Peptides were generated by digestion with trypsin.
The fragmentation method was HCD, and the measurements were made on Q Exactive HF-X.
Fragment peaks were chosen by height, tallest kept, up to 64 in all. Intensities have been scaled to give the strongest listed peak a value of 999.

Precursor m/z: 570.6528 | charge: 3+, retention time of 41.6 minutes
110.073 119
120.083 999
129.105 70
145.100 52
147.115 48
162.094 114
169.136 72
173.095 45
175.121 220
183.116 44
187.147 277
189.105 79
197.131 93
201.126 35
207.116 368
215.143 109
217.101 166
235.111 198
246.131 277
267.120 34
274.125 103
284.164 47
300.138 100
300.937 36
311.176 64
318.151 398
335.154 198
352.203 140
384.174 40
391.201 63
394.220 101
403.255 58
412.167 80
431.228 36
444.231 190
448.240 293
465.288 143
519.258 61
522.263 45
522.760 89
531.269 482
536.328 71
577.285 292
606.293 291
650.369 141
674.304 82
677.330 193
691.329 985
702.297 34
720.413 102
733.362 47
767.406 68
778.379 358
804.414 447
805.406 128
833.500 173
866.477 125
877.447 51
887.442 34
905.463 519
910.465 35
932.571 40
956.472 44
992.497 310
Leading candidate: LTHIPTGLVTASQSER - confident
PTMs: none; Theoretical neutral mass: 1708.9108 Da; Error: +15.1 ppm; Bond coverage: 11 of 15; Protein: Peptide chain release factor 2 (prfB, A0A291BYI4); Species: Brochothrix thermosphacta; Order taken from the database: L1-T2, P5-G7, S14-E15
Identified fragments:
110.07 immonium H
175.12 y1
187.15 a2
197.13 b2-H2O
215.14 b2
352.20 b3
391.20 y3
465.29 b4
519.26 y4
606.29 y5
677.33 y6
720.41 b7
778.38 y7
833.50 b8
877.45 y8
932.57 b9
Probable co-eluting peptide: FSTLNEIC[Carbamidomethyl]R (2+), giving b2 235.11, y2 335.15, y3 448.24, y4 577.29, y5 691.33, y6 804.41, y7 905.46, y8 992.50